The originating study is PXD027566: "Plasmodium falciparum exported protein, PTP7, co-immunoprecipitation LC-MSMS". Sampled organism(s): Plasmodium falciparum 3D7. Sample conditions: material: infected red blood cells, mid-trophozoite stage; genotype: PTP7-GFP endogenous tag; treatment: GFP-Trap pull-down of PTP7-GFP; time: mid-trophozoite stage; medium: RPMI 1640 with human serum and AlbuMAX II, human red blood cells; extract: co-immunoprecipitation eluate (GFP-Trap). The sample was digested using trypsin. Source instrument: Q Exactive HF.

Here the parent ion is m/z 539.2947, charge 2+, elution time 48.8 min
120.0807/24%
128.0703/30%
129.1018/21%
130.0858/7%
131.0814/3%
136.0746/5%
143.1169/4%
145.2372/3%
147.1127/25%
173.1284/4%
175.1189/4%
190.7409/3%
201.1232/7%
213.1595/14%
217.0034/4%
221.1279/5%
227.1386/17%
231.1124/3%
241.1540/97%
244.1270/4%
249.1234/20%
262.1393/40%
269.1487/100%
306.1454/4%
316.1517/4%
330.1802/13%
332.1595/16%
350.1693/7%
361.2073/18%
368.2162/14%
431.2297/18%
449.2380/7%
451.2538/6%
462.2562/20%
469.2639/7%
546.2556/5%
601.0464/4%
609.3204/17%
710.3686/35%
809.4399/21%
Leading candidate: (+26)-IEVTFTVDK - 0.90
Modifications: an acetaldehyde adduct on the N-terminus; Error: -0.5 ppm; Explained intensity: 80%; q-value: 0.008; Measured neutral mass: 1076.575 Da; Order not fixed by the main ion series: I1-E2
Labelled peaks: 120.0807 [immonium F]; 129.1018 [y1-H2O+]; 130.0858 [y1-NH3+]; 147.1127 [y1+]; 173.1284 [int(VT-CO)]; 201.1232 [int(VT)]; 221.1279 [int(TF-CO)]; 231.1124 [int(TF-H2O)]; 241.1540 [a2+]; 244.1270 [y2-H2O+]; 249.1234 [int(TF)]; 262.1393 [y2+]; 269.1487 [b2+]; 316.1517 [int(TVD)]; 332.1595 [int(TFT-H2O)]; 350.1693 [int(TFT)]; 361.2073 [y3+]; 368.2162 [b3+]; 449.2380 [int(VTFT)]; 451.2538 [b4-H2O+]; 462.2562 [y4+]; 469.2639 [b4+]; 609.3204 [y5+]; 710.3686 [y6+]; 809.4399 [y7+]